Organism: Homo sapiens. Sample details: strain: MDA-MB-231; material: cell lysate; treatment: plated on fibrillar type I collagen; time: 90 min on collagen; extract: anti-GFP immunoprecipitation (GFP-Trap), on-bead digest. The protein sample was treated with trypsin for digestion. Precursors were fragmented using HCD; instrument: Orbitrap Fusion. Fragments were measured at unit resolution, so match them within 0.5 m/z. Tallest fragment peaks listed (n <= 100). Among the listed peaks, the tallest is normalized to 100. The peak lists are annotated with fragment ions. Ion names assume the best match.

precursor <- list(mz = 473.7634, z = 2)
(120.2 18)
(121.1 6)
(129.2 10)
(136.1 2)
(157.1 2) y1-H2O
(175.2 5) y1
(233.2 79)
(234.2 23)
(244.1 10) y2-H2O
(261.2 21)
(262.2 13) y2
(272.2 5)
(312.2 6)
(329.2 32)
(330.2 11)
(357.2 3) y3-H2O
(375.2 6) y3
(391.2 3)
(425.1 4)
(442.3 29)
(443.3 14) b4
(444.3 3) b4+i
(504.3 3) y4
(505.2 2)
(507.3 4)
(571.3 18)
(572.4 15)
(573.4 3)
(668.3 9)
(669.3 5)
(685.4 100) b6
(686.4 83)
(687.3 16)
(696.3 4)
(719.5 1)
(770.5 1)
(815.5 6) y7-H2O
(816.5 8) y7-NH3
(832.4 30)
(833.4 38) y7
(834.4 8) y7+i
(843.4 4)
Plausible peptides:
#1 LEVTELSR (98%)
Elemental formula: C40H71N11O15; Calculated monoisotopic mass: 945.5131 Da; Precursor mass error: -0.9 ppm; Backbone bonds with an ion: 5 of 7; Taxon: Homo sapiens; Residues the ladder does not order: E2-T4